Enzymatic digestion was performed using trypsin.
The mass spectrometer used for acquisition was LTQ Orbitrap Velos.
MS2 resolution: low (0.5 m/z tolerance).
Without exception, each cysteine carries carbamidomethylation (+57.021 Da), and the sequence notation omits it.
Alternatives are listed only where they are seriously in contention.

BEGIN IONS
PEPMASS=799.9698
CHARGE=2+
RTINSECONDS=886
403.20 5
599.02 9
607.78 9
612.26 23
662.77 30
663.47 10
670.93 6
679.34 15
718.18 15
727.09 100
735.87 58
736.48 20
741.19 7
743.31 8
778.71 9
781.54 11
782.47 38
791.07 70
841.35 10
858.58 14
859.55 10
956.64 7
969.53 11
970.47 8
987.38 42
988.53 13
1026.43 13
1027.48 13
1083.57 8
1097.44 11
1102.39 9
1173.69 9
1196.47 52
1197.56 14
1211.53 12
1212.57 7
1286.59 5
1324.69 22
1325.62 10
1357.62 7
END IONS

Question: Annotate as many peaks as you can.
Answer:
403.20: y3
858.58: y7
987.38: y8
1102.39: y9
1173.69: y10
1286.59: y11
1357.62: y12
679.34: y12 2+
743.31: y13 2+
612.26: b6
741.19: b7
1026.43: b9
1097.44: b10
1196.47: b11
599.02: b11 2+
1324.69: b12
662.77: b12 2+
727.09: b13 2+
841.35: y7-NH3
969.53: y8-H2O
791.07: p-H2O 2+
988.53: y8 iso1
1197.56: b11 iso1
1325.62: b12 iso1

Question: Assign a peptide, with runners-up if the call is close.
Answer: IKALADEREAVQKK
Chance of being right: 0.99
Other contenders: none found

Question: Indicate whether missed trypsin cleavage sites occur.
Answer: 3, located after K2, R8 and K13.